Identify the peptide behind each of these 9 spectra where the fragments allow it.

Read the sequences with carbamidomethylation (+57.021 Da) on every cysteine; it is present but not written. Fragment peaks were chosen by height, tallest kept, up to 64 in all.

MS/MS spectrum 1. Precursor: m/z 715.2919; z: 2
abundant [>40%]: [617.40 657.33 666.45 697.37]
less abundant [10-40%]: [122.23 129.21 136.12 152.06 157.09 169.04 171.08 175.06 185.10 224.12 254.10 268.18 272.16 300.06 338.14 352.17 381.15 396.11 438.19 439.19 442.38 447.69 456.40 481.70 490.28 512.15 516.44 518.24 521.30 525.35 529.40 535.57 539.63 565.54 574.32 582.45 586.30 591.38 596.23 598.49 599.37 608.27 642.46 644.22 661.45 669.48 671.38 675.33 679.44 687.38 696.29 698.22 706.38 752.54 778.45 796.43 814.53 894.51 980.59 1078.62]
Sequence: SPS[Phospho]PSPTS[Phospho]PGSLR
Estimated confidence: 90%
Matched peaks:
* 157.09 = a2 or y1-H2O
* 175.06 = y1
* 185.10 = b2
* 254.10 = b3-H3PO4
* 352.17 = b3
* 438.19 = b5-H3PO4
* 518.24 = b5-H2O
* 529.40 = y5
* 574.32 = y11-H3PO4^2
* 598.49 = y6-H3PO4
* 666.45 = p-H3PO4^2
* 696.29 = y6
* 706.38 = p-H2O^2
* 796.43 = y8-H3PO4
* 894.51 = y8
* 980.59 = y10-H3PO4
* 1078.62 = y10

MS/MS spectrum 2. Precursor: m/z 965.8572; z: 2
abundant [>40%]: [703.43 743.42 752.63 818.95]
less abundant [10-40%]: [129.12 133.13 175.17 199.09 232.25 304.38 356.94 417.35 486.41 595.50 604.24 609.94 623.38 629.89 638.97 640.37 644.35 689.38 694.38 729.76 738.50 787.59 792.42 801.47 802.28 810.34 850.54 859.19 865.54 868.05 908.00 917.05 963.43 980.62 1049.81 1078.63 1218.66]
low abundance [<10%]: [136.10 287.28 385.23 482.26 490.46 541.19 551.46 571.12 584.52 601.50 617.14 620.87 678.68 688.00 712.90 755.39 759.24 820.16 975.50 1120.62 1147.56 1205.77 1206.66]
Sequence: FRIS[Phospho]HELDS[Phospho]ASS[Phospho]EVN
Estimated confidence: 45%
Alternative assignments: FRIS[Phospho]HELDSAS[Phospho]S[Phospho]EVN (30%); FRIS[Phospho]HELDS[Phospho]AS[Phospho]SEVN (25%)
Matched peaks (best match):
* 133.13 = y1
* 232.25 = y2
* 287.28 = b2-NH3
* 304.38 = b2
* 417.35 = b3
* 482.26 = b7^2
* 486.41 = b4-H3PO4
* 584.52 = b4
* 609.94 = b10-H3PO4^2
* 623.38 = b5-H3PO4
* 703.43 = b5-H2O
* 752.63 = b6-H3PO4
* 755.39 = y7-H3PO4
* 801.47 = b13-H3PO4^2
* 850.54 = b6
* 865.54 = b7-H3PO4
* 917.05 = p-H3PO4^2
* 963.43 = b7
* 980.62 = b8-H3PO4
* 1078.63 = b8
* 1147.56 = b9-H3PO4
* 1218.66 = b10-H3PO4

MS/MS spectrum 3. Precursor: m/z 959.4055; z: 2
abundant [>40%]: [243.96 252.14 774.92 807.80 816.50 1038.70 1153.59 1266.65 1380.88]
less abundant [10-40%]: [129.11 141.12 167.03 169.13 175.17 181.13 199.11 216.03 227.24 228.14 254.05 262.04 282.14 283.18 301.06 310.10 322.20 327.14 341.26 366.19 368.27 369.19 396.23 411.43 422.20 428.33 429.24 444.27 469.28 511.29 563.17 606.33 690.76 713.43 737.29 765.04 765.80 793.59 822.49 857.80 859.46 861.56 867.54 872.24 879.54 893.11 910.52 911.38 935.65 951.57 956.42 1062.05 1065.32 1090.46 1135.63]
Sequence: STT[Phospho]PANLDSESEHFFR
Estimated confidence: 85%
Alternative assignments: S[Phospho]TTPANLDSESEHFFR (5%); ST[Phospho]TPANLDSESEHFFR (5%)
Matched peaks (best match):
* 175.17 = y1
* 322.20 = y2
* 369.19 = b4-H3PO4
* 469.28 = y3
* 606.33 = y4
* 737.29 = a7
* 774.92 = y13^2
* 816.50 = y14-H3PO4^2
* 822.49 = y6
* 910.52 = p-H3PO4^2
* 951.57 = y7
* 1038.70 = y8
* 1135.63 = y9-H2O
* 1153.59 = y9
* 1266.65 = y10
* 1380.88 = y11

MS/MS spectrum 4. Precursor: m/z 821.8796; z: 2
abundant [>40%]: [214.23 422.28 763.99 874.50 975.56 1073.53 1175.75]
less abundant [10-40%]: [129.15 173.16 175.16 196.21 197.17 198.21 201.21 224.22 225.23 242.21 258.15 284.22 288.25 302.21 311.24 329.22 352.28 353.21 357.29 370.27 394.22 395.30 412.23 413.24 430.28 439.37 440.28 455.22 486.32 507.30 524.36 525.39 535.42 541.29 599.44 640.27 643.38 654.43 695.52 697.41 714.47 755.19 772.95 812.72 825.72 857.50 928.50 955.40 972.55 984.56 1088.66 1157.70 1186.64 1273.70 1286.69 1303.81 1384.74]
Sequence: QLQSLTCDLES[Phospho]LR
Estimated confidence: 99%
Matched peaks:
* 175.16 = y1
* 214.23 = a2
* 224.22 = b2-H2O
* 242.21 = b2
* 288.25 = y2
* 352.28 = b3-H2O
* 353.21 = b3-NH3
* 357.29 = y3-H3PO4
* 370.27 = b3
* 439.37 = b4-H2O
* 440.28 = b4-NH3
* 455.22 = y3
* 486.32 = y4-H3PO4
* 599.44 = y5-H3PO4
* 654.43 = b6-NH3
* 697.41 = y5
* 714.47 = y6-H3PO4
* 772.95 = p-H3PO4^2
* 874.50 = y7-H3PO4
* 928.50 = b8-H2O
* 955.40 = y7-NH3
* 972.55 = y7
* 975.56 = y8-H3PO4
* 1073.53 = y8
* 1088.66 = y9-H3PO4
* 1175.75 = y10-H3PO4
* 1186.64 = y9
* 1273.70 = y10
* 1303.81 = y11-H3PO4

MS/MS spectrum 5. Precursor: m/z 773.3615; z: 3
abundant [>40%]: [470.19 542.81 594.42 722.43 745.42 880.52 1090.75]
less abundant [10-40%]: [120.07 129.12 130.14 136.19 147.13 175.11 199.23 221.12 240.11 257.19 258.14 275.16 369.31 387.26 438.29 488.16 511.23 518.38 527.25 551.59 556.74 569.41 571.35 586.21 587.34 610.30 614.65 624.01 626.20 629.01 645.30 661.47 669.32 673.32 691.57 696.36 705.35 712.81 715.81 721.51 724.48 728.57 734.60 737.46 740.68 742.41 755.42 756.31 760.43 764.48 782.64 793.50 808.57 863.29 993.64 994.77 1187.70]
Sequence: QQFTVSSGES[Phospho]PPLSAGNIYQK
Estimated confidence: 85%
Alternative assignments: QQFTVS[Phospho]SGESPPLSAGNIYQK (5%); QQFTVSS[Phospho]GESPPLSAGNIYQK (5%)
Matched peaks (best match):
* 120.07 = Imm-F
* 129.12 = y1-H2O
* 136.19 = Imm-Y
* 147.13 = y1
* 240.11 = b2-NH3
* 257.19 = b2
* 275.16 = y2
* 387.26 = b3-NH3
* 438.29 = y3
* 594.42 = y11^2
* 614.65 = b12-H3PO4^2 or b11^2
* 629.01 = y12-H3PO4^2
* 673.32 = b6-H2O
* 722.43 = y6
* 742.41 = y13^2
* 760.43 = b7-H2O
* 793.50 = y7
* 880.52 = y8
* 993.64 = y9
* 994.77 = y9+i
* 1090.75 = y10
* 1187.70 = y11

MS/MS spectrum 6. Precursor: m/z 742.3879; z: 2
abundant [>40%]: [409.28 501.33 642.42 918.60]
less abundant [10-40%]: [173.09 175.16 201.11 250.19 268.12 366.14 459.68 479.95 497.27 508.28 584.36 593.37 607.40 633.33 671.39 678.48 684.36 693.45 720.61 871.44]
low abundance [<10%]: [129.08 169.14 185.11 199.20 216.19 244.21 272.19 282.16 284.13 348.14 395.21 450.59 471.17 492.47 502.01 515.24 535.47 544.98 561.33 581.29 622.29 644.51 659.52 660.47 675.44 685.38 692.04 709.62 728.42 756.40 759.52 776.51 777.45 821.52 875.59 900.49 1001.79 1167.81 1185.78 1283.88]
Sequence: TVPST[Phospho]PTLVVPHR
Estimated confidence: 95%
Matched peaks:
* 173.09 = a2
* 175.16 = y1
* 201.11 = b2
* 409.28 = y3
* 459.68 = y8^2
* 501.33 = y9-H3PO4^2
* 508.28 = y4
* 544.98 = y10-H3PO4^2
* 593.37 = y11-H3PO4^2
* 607.40 = y5
* 633.33 = y11-H2O^2
* 642.42 = y11^2
* 692.04 = y12^2
* 693.45 = p-H3PO4^2
* 720.61 = y6
* 821.52 = y7
* 900.49 = y8-H2O
* 918.60 = y8
* 1185.78 = y11-H3PO4

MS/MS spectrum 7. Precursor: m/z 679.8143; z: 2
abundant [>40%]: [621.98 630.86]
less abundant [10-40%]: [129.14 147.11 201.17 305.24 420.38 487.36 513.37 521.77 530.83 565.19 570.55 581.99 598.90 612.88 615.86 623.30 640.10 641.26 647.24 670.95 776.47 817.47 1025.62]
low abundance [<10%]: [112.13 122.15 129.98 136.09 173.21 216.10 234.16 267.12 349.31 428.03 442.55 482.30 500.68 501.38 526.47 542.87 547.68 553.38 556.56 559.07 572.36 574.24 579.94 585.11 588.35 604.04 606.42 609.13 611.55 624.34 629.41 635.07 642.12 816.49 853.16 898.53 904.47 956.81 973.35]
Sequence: LSSS[Phospho]KENLDASK
Estimated confidence: 80%
Alternative assignments: LSS[Phospho]SKENLDASK (20%)
Matched peaks (best match):
* 129.14 = y1-H2O
* 147.11 = y1
* 173.21 = a2
* 201.17 = b2
* 216.10 = y2-H2O
* 234.16 = y2
* 305.24 = y3
* 420.38 = y4
* 487.36 = y9-H3PO4^2
* 530.83 = y10-H3PO4^2
* 565.19 = b5-H2O
* 579.94 = y10^2
* 623.30 = y11^2
* 629.41 = y6-H2O
* 630.86 = p-H3PO4^2
* 647.24 = y6
* 670.95 = p-H2O^2
* 776.47 = y7
* 904.47 = y8

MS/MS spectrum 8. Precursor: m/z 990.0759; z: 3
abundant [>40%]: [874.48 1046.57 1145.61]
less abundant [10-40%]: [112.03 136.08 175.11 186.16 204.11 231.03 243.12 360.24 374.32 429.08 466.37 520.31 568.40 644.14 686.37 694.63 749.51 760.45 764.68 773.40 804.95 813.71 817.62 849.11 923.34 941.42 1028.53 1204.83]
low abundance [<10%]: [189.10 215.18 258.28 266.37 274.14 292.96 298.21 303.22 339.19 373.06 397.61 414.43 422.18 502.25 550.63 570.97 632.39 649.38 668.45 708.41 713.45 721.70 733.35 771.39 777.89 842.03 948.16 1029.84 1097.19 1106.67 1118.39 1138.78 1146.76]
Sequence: QVYEEEYGSS[Phospho]LEDDVVGDTSGYYQR
Estimated confidence: 55%
Alternative assignments: QVYEEEYGS[Phospho]SLEDDVVGDTSGYYQR (45%)
Matched peaks (best match):
* 136.08 = Imm-Y
* 175.11 = y1
* 303.22 = y2
* 466.37 = y3
* 502.25 = b4-H2O
* 520.31 = b4
* 649.38 = b5
* 686.37 = y5
* 760.45 = b6-H2O
* 773.40 = y6
* 874.48 = y7
* 941.42 = b7
* 1028.53 = y9-H2O
* 1046.57 = y9
* 1145.61 = y10
* 1146.76 = y10+i

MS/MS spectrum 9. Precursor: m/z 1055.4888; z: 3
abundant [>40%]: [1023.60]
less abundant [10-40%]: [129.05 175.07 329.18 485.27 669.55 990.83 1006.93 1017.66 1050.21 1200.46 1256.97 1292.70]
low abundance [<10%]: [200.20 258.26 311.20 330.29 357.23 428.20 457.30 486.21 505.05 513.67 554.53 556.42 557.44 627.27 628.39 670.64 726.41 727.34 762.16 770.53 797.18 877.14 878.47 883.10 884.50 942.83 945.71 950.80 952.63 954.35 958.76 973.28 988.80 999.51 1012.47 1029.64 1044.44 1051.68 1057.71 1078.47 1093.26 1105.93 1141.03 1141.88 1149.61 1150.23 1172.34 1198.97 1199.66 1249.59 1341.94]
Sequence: KAEGVALTNATGAVESTS[Phospho]QAGDRGSVSSYDR
Estimated confidence: 30%
Alternative assignments: KAEGVALTNATGAVES[Phospho]TSQAGDRGSVSSYDR (25%); KAEGVALTNATGAVESTSQAGDRGS[Phospho]VSSYDR (20%); KAEGVALTNATGAVEST[Phospho]SQAGDRGSVSSYDR (15%)
Matched peaks (best match):
* 175.07 = y1
* 200.20 = b2
* 311.20 = b3-H2O
* 329.18 = b3
* 485.27 = b5
* 556.42 = b6
* 627.27 = y5
* 669.55 = b7
* 726.41 = y6
* 727.34 = y6+i
* 770.53 = b8
* 877.14 = y16^2
* 990.83 = y18^2
* 1012.47 = b21^2
* 1017.66 = y19-H2O^2
* 1141.03 = y22^2
* 1141.88 = y10
* 1199.66 = y24-H3PO4^2

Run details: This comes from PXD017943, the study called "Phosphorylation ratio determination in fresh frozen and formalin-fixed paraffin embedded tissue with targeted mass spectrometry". The sample derives from Homo sapiens. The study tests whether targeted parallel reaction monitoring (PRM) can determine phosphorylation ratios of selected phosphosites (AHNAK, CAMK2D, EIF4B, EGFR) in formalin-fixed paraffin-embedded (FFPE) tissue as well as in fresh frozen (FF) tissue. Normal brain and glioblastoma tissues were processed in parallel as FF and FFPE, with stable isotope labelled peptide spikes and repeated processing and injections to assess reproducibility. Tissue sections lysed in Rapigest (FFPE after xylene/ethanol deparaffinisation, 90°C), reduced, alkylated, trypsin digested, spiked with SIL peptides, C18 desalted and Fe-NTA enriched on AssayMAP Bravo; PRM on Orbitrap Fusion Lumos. Note that the instrument was Orbitrap Fusion Lumos. The fragment scans are low resolution (about ±0.5 m/z).